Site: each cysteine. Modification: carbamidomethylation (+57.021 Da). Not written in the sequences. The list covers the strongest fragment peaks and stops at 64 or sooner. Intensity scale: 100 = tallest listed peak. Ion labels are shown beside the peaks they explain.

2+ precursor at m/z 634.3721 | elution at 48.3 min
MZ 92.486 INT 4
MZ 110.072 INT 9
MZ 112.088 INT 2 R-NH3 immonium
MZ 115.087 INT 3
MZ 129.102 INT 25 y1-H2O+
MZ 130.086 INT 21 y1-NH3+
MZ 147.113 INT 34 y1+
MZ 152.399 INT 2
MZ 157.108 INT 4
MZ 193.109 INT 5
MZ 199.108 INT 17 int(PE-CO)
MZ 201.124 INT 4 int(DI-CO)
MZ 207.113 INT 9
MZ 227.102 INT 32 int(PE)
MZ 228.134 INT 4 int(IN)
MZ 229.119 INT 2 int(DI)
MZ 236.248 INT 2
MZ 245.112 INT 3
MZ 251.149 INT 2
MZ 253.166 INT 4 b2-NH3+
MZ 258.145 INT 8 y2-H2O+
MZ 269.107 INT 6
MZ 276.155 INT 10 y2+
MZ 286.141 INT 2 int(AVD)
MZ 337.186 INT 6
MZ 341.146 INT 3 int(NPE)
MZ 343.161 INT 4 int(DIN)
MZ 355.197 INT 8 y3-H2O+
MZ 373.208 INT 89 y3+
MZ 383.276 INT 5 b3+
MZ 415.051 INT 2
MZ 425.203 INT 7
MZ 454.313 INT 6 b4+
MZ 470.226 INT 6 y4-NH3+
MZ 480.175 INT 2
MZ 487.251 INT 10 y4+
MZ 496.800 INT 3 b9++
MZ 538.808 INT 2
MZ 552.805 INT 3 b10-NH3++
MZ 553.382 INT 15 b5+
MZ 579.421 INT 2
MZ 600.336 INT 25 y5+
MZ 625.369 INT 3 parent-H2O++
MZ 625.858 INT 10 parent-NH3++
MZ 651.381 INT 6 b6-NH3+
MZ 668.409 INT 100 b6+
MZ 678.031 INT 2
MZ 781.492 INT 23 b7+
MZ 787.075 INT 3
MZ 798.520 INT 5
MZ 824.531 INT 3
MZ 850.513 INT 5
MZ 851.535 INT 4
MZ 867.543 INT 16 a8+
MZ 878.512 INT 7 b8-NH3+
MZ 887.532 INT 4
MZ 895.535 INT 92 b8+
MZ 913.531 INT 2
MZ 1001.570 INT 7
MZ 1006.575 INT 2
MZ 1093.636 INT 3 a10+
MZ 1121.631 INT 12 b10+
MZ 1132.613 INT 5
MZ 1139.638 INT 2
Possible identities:
1. RIIAVDINPEK (confidence 99%)
Chemical formula: C56H98N16O17

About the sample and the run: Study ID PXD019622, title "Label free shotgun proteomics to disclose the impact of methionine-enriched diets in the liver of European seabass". Material from Dicentrarchus labrax was analysed. Conditions of this sample: material: liver; time: 85 days of feeding. The peptides come from proteins digested with trypsin. Acquisition was done on Q Exactive.